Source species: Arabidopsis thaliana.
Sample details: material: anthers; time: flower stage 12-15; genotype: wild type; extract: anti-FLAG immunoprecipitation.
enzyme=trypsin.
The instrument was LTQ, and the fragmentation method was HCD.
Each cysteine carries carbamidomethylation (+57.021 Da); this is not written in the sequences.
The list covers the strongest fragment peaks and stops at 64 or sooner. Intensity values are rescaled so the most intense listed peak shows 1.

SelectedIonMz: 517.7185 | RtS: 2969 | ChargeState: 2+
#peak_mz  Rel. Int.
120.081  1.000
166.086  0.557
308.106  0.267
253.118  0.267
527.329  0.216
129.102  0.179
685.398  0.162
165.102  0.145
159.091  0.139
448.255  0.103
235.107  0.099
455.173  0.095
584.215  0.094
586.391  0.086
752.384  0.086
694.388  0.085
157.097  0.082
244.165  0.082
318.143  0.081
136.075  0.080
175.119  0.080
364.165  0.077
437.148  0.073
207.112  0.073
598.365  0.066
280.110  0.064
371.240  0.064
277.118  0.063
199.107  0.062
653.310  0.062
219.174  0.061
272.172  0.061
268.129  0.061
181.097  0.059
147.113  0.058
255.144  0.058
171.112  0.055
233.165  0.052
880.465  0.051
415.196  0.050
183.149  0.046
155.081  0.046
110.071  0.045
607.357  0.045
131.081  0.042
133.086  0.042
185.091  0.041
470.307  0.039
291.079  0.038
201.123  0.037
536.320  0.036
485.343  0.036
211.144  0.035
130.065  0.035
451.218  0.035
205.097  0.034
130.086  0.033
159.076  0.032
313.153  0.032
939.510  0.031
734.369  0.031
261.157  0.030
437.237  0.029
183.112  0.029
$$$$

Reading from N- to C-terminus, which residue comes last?
F, that is, phenylalanine.

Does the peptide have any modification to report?
None.

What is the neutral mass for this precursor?
Applying (m/z − 1.00728) × 2 yields 1033.422 Da.

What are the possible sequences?
FCFEPTSF
P(correct): 95%

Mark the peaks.
120.08 (F immonium); 166.09 (y1); 308.11 (b2); 253.12 (y2); 235.11 (y2-H2O); 455.17 (b3); 584.22 (b4); 437.15 (CFE internal); 280.11 (a2); 277.12 (FE internal); 199.11 (PT internal); 181.10 (PT-H2O internal); 171.11 (PT-CO internal); 451.22 (y4)